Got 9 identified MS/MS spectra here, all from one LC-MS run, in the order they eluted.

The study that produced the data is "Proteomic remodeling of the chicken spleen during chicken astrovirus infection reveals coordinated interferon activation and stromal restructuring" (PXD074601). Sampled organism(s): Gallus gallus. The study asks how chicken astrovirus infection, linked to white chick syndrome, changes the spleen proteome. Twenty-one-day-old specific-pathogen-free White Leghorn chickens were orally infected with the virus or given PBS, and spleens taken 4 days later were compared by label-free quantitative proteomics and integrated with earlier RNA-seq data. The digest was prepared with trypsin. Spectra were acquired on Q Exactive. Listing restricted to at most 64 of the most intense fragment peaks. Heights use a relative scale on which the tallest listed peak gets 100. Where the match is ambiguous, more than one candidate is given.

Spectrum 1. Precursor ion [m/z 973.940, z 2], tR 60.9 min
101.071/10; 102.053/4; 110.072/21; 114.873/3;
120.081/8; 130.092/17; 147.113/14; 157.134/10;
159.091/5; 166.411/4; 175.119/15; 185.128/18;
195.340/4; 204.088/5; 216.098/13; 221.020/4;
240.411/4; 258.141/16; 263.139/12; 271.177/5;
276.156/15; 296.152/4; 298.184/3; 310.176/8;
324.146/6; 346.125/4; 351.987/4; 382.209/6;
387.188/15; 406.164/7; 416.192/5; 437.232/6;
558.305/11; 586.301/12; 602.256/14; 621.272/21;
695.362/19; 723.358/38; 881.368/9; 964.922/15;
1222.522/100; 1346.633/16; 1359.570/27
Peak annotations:
147.113,y1 +K
276.156,y2 +E
621.272,y5 +SEE
1222.522,y10
1359.570,y11 +H
185.128,b2 +LA
586.301,b5 +SQW
723.358,b6 +H
387.188,y3-H2O
382.209,b4-H2O
157.134,a2
558.305,a5
695.362,a6
216.098,internal-SQ
296.152,internal-WH-CO
324.146,internal-WH
346.125,internal-SEE
602.256,internal-PDNFQ
101.071,immonium Q
110.072,immonium H
120.081,immonium F
159.091,immonium W
Peptide matches: {"LASQWHPDNFQSEEEK with an M+2 precursor": "90%"}
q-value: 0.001 | Protein: DnaJ homolog subfamily C member 3 (DNAJC3, Q5ZI13) | Order taken from the database: L1-A2, S3-W5, P7-Q11, S12-E14

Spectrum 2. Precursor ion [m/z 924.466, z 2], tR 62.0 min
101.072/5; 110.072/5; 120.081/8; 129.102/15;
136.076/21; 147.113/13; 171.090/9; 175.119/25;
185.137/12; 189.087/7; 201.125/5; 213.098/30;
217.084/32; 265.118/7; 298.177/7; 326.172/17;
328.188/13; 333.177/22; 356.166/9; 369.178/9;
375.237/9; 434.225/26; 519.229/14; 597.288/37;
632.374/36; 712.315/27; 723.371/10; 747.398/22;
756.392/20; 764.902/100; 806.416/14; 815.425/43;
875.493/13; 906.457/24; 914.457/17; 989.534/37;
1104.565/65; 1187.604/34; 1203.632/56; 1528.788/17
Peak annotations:
175.119,y1 +R
375.237,y3 +TV
632.374,y6 +GTV
747.398,y7 +D
875.493,y8 +K
989.534,y9 +N
1104.565,y10 +D
1203.632,y11 +V
1528.788,y14 +PDI
764.902,y14++
815.425,y15++ +T
217.084,b2 +TD
756.392,y14-NH3++
806.416,y15-H2O++
189.087,a2
914.457,precursor-H2O++
201.125,internal-TV
326.172,internal-PDI
328.188,internal-DIV
Peptide matches: {"TDTPDIVDNKDGTVTVR with an M+2 precursor": "99%"}
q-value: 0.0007 | Order taken from the database: T1-D2, P4-I6, G12-V14, T15-V16

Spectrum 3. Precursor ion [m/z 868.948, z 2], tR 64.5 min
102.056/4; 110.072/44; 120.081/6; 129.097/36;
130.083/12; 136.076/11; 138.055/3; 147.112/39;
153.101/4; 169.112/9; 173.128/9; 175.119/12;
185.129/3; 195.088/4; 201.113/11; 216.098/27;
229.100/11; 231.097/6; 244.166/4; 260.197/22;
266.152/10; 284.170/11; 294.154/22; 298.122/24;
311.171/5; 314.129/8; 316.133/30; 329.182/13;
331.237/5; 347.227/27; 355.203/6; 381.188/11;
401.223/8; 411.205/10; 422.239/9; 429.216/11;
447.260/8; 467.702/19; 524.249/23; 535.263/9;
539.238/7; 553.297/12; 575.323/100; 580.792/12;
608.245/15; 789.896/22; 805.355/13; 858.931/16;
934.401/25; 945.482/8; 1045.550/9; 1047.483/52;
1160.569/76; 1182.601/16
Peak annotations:
147.112,y1 +K
260.197,y2 +I
347.227,y3 +S
575.323,y5 +PM
1045.550,y9
1182.601,y10 +H
789.896,y14++
294.154,b3 +VGH
381.188,b4 +S
805.355,b8
934.401,b9 +E
467.702,b9++
1047.483,b10 +I
524.249,b10++
1160.569,b11 +I
580.792,b11++
535.263,b6-H2O
858.931,precursor-H2O++
195.088,internal-GH
229.100,internal-PM
298.122,internal-PMS-H2O
316.133,internal-PMS
429.216,internal-IPMS
102.056,immonium E
110.072,immonium H
Peptide matches: {"VGHSTAHDEIIPMSIK with an M+2 precursor": "99%"}
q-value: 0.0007 | Protein: Malectin (MLEC, A0A8V1A1R4) | Order taken from the database: V1-G2, T5-A6, P12-M13

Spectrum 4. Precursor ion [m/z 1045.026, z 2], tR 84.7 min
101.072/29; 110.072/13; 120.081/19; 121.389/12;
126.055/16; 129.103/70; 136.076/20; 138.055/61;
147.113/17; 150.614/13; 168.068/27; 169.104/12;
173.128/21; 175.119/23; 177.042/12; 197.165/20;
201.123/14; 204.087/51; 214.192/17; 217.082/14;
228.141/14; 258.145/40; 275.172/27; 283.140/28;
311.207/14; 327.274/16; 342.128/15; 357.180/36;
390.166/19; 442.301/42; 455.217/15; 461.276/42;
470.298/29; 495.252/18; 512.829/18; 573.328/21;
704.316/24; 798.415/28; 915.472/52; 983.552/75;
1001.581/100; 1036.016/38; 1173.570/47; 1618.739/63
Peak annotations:
147.113,y1 +K
275.172,y2 +Q
461.276,y4 +SV
915.472,y8
1618.739,y14
470.298,b4
1173.570,b10
129.103,y1-H2O
258.145,y2-NH3
214.192,a2
442.301,a4
1036.016,precursor-NH3++
342.128,internal-EPD
390.166,internal-PEY
101.072,immonium Q
136.076,immonium Y
Peptide matches: {"KIDLPEYQGEPDEISVQK with an M+1 precursor": "85%", "none of these": "15%"}
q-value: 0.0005 | Protein: Inosine triphosphate pyrophosphatase (ITPA, F1NLH9) | Order taken from the database: K1-L4, P5-E10, P11-I14, S15-V16

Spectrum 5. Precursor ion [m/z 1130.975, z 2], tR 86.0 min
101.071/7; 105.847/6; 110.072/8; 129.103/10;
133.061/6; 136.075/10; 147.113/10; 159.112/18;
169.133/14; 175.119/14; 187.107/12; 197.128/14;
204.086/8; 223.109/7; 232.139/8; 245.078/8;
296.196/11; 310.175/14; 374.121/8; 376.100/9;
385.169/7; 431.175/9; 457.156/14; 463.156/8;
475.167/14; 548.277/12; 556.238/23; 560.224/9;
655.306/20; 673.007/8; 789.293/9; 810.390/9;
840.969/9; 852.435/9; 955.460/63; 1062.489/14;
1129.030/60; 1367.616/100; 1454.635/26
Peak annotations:
175.119,y1 +R
232.139,y2 +G
548.277,y5 +TSQ
955.460,y8 +PFY
1367.616,y12
1454.635,y13 +S
187.107,b2 +SV
431.175,b4 +ED
560.224,b5 +E
159.112,a2
245.078,internal-ED
101.071,immonium Q
136.075,immonium Y
Peptide matches: {"SVEDEMDSPGEEPFYTSQGR with an M+1 precursor": "90%"}
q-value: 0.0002 | Order taken from the database: S1-V2, E3-D4, M6-D7, P9-E12, P13-Y15, T16-Q18

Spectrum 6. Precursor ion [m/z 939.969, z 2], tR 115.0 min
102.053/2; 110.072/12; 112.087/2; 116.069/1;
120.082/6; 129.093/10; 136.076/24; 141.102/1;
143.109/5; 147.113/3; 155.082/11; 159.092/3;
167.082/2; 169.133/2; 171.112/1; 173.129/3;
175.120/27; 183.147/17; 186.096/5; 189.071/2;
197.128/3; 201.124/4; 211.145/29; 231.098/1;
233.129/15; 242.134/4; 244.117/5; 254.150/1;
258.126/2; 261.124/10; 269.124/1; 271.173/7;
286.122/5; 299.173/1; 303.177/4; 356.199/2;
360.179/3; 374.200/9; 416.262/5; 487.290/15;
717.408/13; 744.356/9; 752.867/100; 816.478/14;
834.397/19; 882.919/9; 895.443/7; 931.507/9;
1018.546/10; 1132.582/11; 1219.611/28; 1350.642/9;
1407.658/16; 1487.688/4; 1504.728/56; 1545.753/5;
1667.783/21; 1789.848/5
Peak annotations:
175.120,y1 +R
303.177,y2 +Q
416.262,y3 +L
487.290,y4 +A
717.408,y6 +MV
816.478,y7 +V
931.507,y8 +D
1018.546,y9 +S
1132.582,y10 +N
1219.611,y11 +S
1350.642,y12 +M
1407.658,y13 +G
1504.728,y14 +P
752.867,y14++
1667.783,y15 +Y
834.397,y15++
882.919,y16++ +P
211.145,b2 +IP
374.200,b3 +Y
1487.688,y14-NH3
744.356,y14-NH3++
356.199,b3-H2O
183.147,a2
155.082,internal-PG
171.112,internal-VA
233.129,internal-PY-CO
261.124,internal-PY
286.122,internal-PGM
112.087,immonium R-NH3
136.076,immonium Y
Peptide matches: {"IPYPGMSNSDVMVALQR with an M+1 precursor": "99%"}
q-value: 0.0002 | Protein: Tyrosine-protein kinase (LYN, A0A8V0XKJ7) | Order taken from the database: M12-V13

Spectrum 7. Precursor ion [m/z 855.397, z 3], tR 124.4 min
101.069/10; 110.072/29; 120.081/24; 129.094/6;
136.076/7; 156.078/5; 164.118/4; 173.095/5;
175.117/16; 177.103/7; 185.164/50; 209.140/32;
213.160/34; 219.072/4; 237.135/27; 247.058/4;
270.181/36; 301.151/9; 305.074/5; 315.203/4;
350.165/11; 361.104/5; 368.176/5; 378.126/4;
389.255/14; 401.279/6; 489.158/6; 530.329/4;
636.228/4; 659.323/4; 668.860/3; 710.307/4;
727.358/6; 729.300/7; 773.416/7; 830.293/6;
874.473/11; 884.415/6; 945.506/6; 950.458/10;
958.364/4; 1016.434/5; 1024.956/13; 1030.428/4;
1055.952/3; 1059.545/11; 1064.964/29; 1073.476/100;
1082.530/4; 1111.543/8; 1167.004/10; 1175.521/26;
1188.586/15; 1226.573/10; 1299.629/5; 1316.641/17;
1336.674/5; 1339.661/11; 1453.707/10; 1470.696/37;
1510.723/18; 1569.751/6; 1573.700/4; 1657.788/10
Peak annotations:
175.117,y1 +R
530.329,y4 +EIL
773.416,y6 +NE
874.473,y7 +T
945.506,y8 +A
1059.545,y9 +N
1188.586,y10 +E
1316.641,y11 +Q
1453.707,y12 +H
727.358,y12++
1510.723,y13 +G
1657.788,y14 +F
950.458,y16++ +NQ
1024.956,y17++ +C(mmts)
1073.476,y18++ +P
1175.521,y20++ +GF
213.160,b2 +VL
270.181,b3 +G
1299.629,y11-NH3
884.415,y15-H2O++
1016.434,y17-NH3++
1064.964,y18-NH3++
1167.004,y20-NH3++
185.164,a2
247.058,internal-PC(mmts)
489.158,internal-PC(mmts)NQ
636.228,internal-PC(mmts)NQF
110.072,immonium H
120.081,immonium F
Peptide matches: {"VLGFPC(mmts)NQFGHQENATNEEILR with an M+2 precursor": "90%"}
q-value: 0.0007 | Order taken from the database: V1-L2, N7-Q8, N17-E18, E19-L21

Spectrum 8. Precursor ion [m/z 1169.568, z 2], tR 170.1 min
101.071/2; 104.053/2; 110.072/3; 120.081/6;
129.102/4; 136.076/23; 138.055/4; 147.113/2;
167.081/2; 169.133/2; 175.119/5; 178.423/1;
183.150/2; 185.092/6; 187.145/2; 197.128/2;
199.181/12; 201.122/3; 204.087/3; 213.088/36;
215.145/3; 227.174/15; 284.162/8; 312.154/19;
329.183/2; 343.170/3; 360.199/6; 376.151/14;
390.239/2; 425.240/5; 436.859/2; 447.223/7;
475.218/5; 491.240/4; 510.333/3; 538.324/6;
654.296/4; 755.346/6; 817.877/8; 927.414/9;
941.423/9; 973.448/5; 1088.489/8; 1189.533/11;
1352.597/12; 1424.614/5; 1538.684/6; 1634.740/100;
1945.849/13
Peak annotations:
175.119,y1 +R
360.199,y4 +GGA
491.240,y5 +M
654.296,y6 +Y
755.346,y7 +T
941.423,y8 +W
1088.489,y9 +F
1189.533,y10 +T
1352.597,y11 +Y
1634.740,y14 +PNA
817.877,y14++
973.448,y17++ +PDV
227.174,b2 +LL
390.239,b3 +Y
343.170,y4-NH3
199.181,a2
169.133,internal-VP-CO
185.092,internal-PD-CO
197.128,internal-VP
213.088,internal-PD
312.154,internal-PDV
376.151,internal-YPD
475.218,internal-YPDV
104.053,immonium M
120.081,immonium F
136.076,immonium Y
Peptide matches: {"LLYPDVPNAYTFWTYMGGAR with an M+3 precursor": "99%"}
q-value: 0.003 | Protein: exodeoxyribonuclease III (chApex1, B3Y932) | Order taken from the database: P4-V6, P7-A9, G17-A19

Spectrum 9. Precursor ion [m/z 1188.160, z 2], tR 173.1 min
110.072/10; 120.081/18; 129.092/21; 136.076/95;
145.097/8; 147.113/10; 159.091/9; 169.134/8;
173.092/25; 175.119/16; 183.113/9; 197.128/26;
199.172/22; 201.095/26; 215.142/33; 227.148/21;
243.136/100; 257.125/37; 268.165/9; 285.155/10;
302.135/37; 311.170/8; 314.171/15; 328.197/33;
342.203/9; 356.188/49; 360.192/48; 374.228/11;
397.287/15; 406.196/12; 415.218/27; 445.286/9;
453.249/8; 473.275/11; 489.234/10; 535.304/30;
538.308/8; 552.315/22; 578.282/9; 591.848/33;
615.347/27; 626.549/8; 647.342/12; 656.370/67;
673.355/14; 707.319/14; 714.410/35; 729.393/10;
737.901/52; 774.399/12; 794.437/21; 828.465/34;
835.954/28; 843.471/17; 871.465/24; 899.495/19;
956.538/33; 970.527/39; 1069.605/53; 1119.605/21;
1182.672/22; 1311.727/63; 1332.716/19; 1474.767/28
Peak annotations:
374.228,y3 +LEL
285.155,b4
356.188,b5 +A
453.249,b6 +P
552.315,b7 +V
828.465,b9 +YL
899.495,b10 +A
970.527,b11 +A
1069.605,b12 +V
1182.672,b13 +L
1311.727,b14 +E
1474.767,b15 +Y
243.136,y2-H2O
328.197,a5
257.125,internal-GAGA
268.165,internal-APV
302.135,internal-TAE
314.171,internal-AEI
342.203,internal-VLE
360.192,internal-PVY
406.196,internal-LEY
415.218,internal-LTAE
473.275,internal-PVYL
615.347,internal-PVYLAA
136.076,immonium Y
Peptide matches: {"VGAGAPVYLAAVLEYLTAEILEL": "99%"}
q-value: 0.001 | Cleavage: one end was not made by the enzyme | Order taken from the database: V1-G4, Y8-L9, L16-I20, L21-L23